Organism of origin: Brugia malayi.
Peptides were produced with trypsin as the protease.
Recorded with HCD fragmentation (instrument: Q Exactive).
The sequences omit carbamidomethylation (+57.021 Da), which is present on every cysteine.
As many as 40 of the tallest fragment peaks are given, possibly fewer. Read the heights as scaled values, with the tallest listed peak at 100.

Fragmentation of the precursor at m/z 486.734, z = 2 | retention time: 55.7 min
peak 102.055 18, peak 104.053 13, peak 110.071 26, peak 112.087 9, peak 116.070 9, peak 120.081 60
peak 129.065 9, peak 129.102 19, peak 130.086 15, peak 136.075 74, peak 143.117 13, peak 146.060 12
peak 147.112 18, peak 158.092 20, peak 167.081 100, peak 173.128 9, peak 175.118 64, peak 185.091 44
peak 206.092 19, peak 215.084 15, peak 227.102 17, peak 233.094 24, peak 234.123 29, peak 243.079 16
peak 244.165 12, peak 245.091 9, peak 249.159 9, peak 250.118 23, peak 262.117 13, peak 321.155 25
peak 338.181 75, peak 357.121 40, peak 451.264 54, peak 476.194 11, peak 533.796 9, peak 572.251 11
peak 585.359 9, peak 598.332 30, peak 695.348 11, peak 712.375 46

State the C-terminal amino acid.
The residue is arginine (R).

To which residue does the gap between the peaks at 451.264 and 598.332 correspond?
The spacing comes out at 147.068. That corresponds to phenylalanine (F), residue mass 147.068.

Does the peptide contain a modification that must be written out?
No modification to report.

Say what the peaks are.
{"a(1)": 102.055, "immonium M": 104.053, "immonium R-NH3": 112.087, "immonium F": 120.081, "immonium Y": 136.075, "y(1)-NH3": 158.092, "y(1)": 175.118, "a(2)": 233.094, "NF-CO internal": 234.123, "b(2)-H2O": 243.079, "NF internal": 262.117, "y(2)-NH3": 321.155, "y(2)": 338.181, "b(3)-H2O": 357.121, "y(3)": 451.264, "y(4)": 598.332, "y(5)-NH3": 695.348, "y(5)": 712.375}

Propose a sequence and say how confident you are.
EMNFIYR
Estimated confidence: secure

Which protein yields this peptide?
Adenosine 5'-monophosphoramidase HINT3 (bma-hint-3, A0A0I9N5X2), residues 117 to 123.